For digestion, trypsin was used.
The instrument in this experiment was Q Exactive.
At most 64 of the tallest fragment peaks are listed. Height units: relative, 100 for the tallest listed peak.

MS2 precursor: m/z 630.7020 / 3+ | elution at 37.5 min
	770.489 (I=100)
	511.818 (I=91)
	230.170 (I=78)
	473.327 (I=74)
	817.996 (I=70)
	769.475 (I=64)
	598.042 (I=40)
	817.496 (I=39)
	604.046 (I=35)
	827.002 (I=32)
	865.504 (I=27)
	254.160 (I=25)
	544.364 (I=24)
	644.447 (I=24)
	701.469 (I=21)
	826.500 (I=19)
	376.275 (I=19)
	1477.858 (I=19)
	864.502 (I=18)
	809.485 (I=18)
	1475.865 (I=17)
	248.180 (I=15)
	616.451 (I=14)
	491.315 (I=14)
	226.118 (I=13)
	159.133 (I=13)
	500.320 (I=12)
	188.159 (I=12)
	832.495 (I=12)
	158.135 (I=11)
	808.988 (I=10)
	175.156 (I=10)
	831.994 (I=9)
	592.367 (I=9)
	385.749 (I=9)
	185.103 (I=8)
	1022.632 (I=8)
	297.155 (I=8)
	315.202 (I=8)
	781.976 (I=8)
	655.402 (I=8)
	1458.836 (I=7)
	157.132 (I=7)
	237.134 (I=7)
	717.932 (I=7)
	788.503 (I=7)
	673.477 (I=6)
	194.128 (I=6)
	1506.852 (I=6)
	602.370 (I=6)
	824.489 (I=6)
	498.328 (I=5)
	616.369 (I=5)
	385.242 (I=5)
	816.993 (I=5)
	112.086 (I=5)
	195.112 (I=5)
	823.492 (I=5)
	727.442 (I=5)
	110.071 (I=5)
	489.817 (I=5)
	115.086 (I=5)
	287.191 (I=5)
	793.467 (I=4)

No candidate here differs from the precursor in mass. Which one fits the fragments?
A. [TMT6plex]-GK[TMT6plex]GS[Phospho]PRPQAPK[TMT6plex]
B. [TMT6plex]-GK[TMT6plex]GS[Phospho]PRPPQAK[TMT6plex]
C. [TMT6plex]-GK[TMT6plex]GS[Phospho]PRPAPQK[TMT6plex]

It's A: [TMT6plex]-GK[TMT6plex]GS[Phospho]PRPQAPK[TMT6plex]. Matched ions (b and y): 10 for A, 8 for B and 8 for C.

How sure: 0.99
Marked peaks: 112.086 Imm-R-NH3, 226.118 internal PQ, 230.170 cleaved tag, 254.160 internal PR, 287.191 b1, 297.155 internal PQA, 376.275 y1, 385.242 y5 2+, 385.749 b4-H3PO4 2+, 473.327 y2, 511.818 y7 2+, 544.364 y3, 598.042 precursor-H3PO4 3+, 616.451 a2, 644.447 b2, 655.402 y4-NH3, 673.477 a3, 701.469 b3, 769.475 y5, 770.489 b4-H3PO4, 1022.632 y7